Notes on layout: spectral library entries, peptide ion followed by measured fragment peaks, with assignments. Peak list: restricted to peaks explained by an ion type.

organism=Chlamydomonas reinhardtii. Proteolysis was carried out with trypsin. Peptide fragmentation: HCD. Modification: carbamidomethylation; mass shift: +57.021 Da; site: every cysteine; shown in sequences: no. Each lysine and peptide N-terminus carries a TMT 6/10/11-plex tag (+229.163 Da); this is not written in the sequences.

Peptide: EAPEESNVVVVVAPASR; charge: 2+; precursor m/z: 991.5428
112.087:6 [immonium R-NH3] 169.097:7 [int. AP] 175.118:24 [y1] 199.143:5 [int. VV] 230.169:52 [whole tag] 331.216:37 [a1] 356.144:7 [int. PEE] 359.211:100 [b1]
402.253:30 [a2] 413.212:17 [y4-NH3] 430.247:78 [b2] 484.249:5 [y5-NH3] 501.276:24 [y5] 600.344:15 [y6] 628.347:6 [a4] 656.286:8 [int. PEESNV]
656.344:15 [b4] 699.412:19 [y7] 785.385:14 [b5] 798.480:11 [y8] 872.418:5 [b6] 897.547:15 [y9] 986.460:21 [b7] 996.612:5 [y10]
997.616:5 [y10 13C] 1085.527:16 [b8] 1110.657:5 [y11] 1184.595:13 [b9] 1185.599:17 [b9 13C] 1197.690:15 [y12] 1198.693:18 [y12 13C] 1283.665:11 [b10]
1326.735:7 [y13] 1382.734:6 [b11] 1383.736:10 [b11 13C] 1552.828:26 [b13] 1623.867:9 [y16]
How sure: 0.99

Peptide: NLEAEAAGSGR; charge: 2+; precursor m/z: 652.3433
112.087:20 [immonium R-NH3] 158.092:36 [y1-NH3] 175.118:71 [y1] 201.086:6 [int. EA] 215.113:14 [y2-NH3] 230.170:100 [whole tag] 232.139:5 [y2] 301.161:29 [y3-H2O]
302.144:13 [y3-NH3] 316.218:20 [a1] 319.171:23 [y3] 344.212:66 [b1] 359.166:19 [y4-NH3] 376.193:5 [y4] 429.301:21 [a2] 430.203:4 [y5-NH3]
447.229:5 [y5] 457.296:29 [b2] 501.240:6 [y6-NH3] 518.267:53 [y6] 558.343:12 [a3] 586.338:56 [b3] 629.380:5 [a4] 643.336:24 [prec-H2O++]
647.310:15 [y7] 657.374:37 [b4] 718.346:60 [y8] 758.422:12 [a5] 786.417:69 [b5] 839.443:4 [b6-H2O] 847.390:32 [y9] 857.453:48 [b6]
928.492:23 [b7] 960.473:30 [y10] 985.515:22 [b8]
How sure: 0.99

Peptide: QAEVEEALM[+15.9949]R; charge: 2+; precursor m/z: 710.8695
112.087:3 [immonium R-NH3] 158.092:4 [y1-NH3] 175.119:16 [y1] 230.170:23 [whole tag] 330.233:7 [a1] 358.228:12 [b1] 401.270:2 [a2] 429.265:5 [b2]
442.277:8 [y4-CH4SO] 558.308:12 [b3] 571.318:4 [y5-CH4SO] 629.380:2 [a4] 657.375:11 [b4] 678.868:100 [prec-CH4SO++] 786.420:10 [b5] 799.430:5 [y7-CH4SO]
887.466:3 [a6] 915.461:14 [b6] 928.468:4 [y8-CH4SO] 986.497:17 [b7] 999.509:11 [y9-CH4SO] 1099.585:4 [b8]
How sure: 0.99

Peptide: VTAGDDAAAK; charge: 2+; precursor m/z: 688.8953
230.170:100 [whole tag] 301.243:12 [a1] 329.238:16 [b1] 376.274:29 [y1] 430.285:9 [b2] 447.312:28 [y2] 501.322:2 [b3] 518.349:9 [y3]
589.385:15 [y4] 673.370:10 [b5] 679.888:34 [prec-H2O++] 704.412:9 [y5] 788.396:16 [b6] 858.450:2 [y7-H2O] 859.437:5 [b7] 876.461:6 [y7]
930.476:8 [b8] 1001.510:7 [b9] 1048.544:17 [y9]
How sure: 0.99